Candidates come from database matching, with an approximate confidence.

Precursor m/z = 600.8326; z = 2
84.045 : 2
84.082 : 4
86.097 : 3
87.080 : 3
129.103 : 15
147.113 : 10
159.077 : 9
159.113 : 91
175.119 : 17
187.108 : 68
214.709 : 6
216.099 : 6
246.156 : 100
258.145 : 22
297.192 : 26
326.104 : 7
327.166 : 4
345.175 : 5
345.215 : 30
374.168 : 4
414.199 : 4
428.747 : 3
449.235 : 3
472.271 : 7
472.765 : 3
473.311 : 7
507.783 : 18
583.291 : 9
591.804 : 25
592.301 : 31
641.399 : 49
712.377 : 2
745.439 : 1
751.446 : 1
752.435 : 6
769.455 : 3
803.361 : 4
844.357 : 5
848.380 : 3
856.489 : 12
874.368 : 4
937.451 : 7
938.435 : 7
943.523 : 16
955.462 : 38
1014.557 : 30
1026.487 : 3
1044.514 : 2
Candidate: SVASSQPAKPTK (prob. 99%)
Formula: C51H89N15O18
Calculated monoisotopic mass: 1199.6510 Da
Error: -0.3 ppm
Explained intensity: 62%
Bonds covered: 8 of 11
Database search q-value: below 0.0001
Measured neutral mass: 1199.651 Da
Peak labels:
m/z 84.045: immonium Q-17
m/z 84.082: immonium K-17
m/z 129.103: y1-18
m/z 147.113: y1
m/z 159.077: int AS
m/z 159.113: a2
m/z 187.108: b2
m/z 216.099: int SQ
m/z 258.145: b3
m/z 297.192: int PAK
m/z 327.166: b4-18
m/z 345.175: b4
m/z 345.215: y3
m/z 374.168: int ASSQ
m/z 414.199: b5-18
m/z 428.747: y8^2
m/z 472.271: y9^2
m/z 473.311: y4
m/z 507.783: y10^2
m/z 641.399: y6
m/z 751.446: y7-18
m/z 752.435: y7-17
m/z 769.455: y7
m/z 856.489: y8
m/z 943.523: y9
m/z 1014.557: y10

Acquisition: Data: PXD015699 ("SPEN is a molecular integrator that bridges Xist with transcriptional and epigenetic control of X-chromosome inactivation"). Taxonomy: Mus musculus. The sample: material: nuclear extract; extract: GFP-trap immunoprecipitate. Proteolysis was carried out with trypsin. MS instrument: Q Exactive HF-X | fragmentation: HCD.